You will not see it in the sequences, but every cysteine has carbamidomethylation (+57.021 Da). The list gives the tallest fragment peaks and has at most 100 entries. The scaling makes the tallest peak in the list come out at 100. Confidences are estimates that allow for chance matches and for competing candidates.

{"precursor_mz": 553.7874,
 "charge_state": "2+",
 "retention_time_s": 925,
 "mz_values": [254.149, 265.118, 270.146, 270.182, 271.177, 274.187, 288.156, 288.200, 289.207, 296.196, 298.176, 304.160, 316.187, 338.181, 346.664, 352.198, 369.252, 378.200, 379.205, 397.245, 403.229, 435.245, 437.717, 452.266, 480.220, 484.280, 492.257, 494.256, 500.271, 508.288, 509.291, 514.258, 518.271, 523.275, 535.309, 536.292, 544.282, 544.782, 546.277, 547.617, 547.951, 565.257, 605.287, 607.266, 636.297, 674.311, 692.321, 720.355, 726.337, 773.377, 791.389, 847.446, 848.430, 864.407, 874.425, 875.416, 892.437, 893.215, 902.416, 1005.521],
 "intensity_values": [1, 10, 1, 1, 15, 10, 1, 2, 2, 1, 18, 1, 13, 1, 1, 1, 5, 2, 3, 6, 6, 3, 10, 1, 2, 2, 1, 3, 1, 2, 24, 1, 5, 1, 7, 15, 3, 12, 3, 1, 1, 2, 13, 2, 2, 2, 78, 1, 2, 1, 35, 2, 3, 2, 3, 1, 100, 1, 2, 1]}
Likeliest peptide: TLTVSSDEVR (0.99)
PTMs: none
Elemental formula: C45H79N13O19
Calculated monoisotopic mass: 1105.5615 Da
Precursor error: -1.1 ppm
Intensity explained: 70%
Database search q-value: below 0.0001
Protein: Cell shape-determining protein MreB (mreB, A0A7Y4M679)
Position in protein: 246-255
Organism: Myxococcus xanthus
Measured neutral mass: 1105.560 Da
Order not fixed by the main ion series: S6-D7, V9-R10
Fragment matches: 892.437 y8+ | 692.321 y6+ | 791.389 y7+ | 298.176 b3-H2O+ | 605.287 y5+ | 316.187 b3+ | 544.782 precursor-H2O++ | 274.187 y2+ | 437.717 y8-H2O++ | 397.245 b4-H2O+ | 403.229 y3+ | 494.256 y9-H2O++ | 874.425 y8-H2O+ | 674.311 y6-H2O+ | 484.280 b5-H2O+ | 773.377 y7-H2O+ | 1005.521 y9+ | 875.416 y8-NH3+ | 346.664 y6++ | 270.146 TVS-H2O internal | 288.156 TVS internal

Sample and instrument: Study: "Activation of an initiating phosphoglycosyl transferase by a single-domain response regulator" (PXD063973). Taxon: Myxococcus xanthus DK 1622. Cells grown exponentially in 1% CTT broth; whole-cell SLS lysis, trypsin digest and DIA, or biotin labelling, streptavidin pull-down and on-bead digest with DDA; nanoLC C18, Orbitrap Exploris 480, HCD. Sample conditions: strain: DK1622 background; material: cells. The protease here was trypsin. Acquired on Orbitrap Exploris 480 with HCD.